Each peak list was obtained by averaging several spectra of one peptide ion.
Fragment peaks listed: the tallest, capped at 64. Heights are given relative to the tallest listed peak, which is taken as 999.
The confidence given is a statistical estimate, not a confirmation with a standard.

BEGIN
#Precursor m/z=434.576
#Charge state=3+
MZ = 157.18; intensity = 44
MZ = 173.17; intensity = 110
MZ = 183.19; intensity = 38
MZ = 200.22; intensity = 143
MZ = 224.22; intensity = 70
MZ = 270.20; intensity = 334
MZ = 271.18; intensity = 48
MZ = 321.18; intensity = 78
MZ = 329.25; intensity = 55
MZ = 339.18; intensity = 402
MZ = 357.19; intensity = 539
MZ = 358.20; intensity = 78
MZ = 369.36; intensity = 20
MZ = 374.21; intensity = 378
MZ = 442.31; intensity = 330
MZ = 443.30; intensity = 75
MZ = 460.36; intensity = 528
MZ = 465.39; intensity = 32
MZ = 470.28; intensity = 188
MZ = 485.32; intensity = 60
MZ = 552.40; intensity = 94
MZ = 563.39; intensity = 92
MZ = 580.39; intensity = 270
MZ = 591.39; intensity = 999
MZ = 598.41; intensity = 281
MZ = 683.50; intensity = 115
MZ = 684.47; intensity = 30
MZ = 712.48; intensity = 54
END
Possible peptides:
1. KLPDGSLMEIAK	0.90
Formula: C57H100N14O18S | Calculated monoisotopic mass: 1300.7061 Da | Bonds covered: 4 of 11 | Stretches of unproven order: K1-P3, D4-S6, E9-K12
Explained peaks: [(460.36, "y4"), (591.39, "y5"), (339.18, "b3"), (598.41, "b6"), (200.22, "y2-H2O"), (224.22, "b2-H2O"), (321.18, "b3-H2O"), (580.39, "b6-H2O")]

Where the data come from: Sample: Zea mays. Fragmentation used: HCD. Fragment tolerance: 0.5 m/z.